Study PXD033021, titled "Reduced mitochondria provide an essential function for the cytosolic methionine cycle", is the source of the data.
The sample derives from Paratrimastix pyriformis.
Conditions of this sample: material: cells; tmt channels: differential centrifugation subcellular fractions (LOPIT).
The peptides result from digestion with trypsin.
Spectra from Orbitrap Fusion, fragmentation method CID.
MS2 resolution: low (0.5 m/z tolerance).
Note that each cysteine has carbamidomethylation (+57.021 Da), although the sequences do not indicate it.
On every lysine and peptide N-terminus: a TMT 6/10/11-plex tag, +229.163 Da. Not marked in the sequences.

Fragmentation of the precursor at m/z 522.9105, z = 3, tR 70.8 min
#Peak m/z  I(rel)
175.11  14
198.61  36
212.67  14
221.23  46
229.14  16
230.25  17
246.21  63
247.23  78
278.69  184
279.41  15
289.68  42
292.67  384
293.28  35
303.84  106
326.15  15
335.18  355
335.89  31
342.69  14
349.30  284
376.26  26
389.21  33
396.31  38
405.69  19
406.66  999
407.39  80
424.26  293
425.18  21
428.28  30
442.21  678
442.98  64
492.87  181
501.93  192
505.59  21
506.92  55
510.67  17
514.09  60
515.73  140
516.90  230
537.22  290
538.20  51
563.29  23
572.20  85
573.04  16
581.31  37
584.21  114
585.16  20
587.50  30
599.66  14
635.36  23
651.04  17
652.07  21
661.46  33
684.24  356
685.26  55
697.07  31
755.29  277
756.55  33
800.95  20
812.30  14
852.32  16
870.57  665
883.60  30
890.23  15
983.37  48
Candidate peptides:
- GHCIDAFMCAR (confidence 0.99)
Mods: only the fixed ones; Calculated mass: 1565.7104 Da; Taxon: Paratrimastix pyriformis; Order not shown by the fragments: G1-H2, A10-R11
Marked peaks: 406.66 b5(2+) | 442.21 b6(2+) | 870.57 y7 | 292.67 b3(2+) | 684.24 y5 | 424.26 b2 | 537.22 y4 | 349.30 b4(2+) | 755.29 y6 | 516.90 prec-H2O(3+) | 515.73 b7(2+) | 584.21 b3 | 572.20 y9(2+) or b8-H2O(2+) | 246.21 y2 | 685.26 y5+i | 538.20 y4+i | 983.37 y8 | 396.31 a2 | 581.31 b8(2+) | 389.21 y3-NH3 | 661.46 b9(2+) | 883.60 b6 | 425.18 b2+i | 585.16 b3+i